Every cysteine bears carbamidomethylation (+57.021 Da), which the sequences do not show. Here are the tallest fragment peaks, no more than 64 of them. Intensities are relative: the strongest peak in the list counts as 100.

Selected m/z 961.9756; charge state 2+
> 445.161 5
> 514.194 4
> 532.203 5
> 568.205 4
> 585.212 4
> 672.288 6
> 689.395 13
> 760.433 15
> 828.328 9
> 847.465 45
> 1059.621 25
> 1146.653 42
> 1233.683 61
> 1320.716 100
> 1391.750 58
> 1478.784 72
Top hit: NSDQSASSSVLSASNSLLR
Chance of being right: 0.99
Calculated monoisotopic mass: 1921.9341 Da; Intensity explained: 94%; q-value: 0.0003; Protein match: AT3g23700/MYM9_3 (SRRP1, Q9LK47); Position in protein: 65-83; Protein's organism: Arabidopsis thaliana; Stretches of unproven order: N1-Q4, V10-L11, S14-R19
Assignments: 514.194 is b5-H2O+ | 532.203 is b5+ | 689.395 is y6+ | 760.433 is y7+ | 847.465 is y8+ | 1059.621 is y10+ | 1146.653 is y11+ | 1233.683 is y12+ | 1320.716 is y13+ | 1391.750 is y14+ | 1478.784 is y15+

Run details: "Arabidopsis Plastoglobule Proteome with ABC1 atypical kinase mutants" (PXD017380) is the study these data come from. Species sampled: Arabidopsis thaliana. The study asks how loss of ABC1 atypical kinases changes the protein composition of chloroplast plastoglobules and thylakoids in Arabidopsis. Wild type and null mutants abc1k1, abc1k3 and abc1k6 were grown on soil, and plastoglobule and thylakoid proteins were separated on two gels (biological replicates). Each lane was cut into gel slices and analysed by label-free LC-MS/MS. The sample: strain: Col-0; time: 2.5 weeks growth; medium: soil, 16 hour photoperiod. Proteolytic enzyme: trypsin. Note that the instrument was Q Exactive.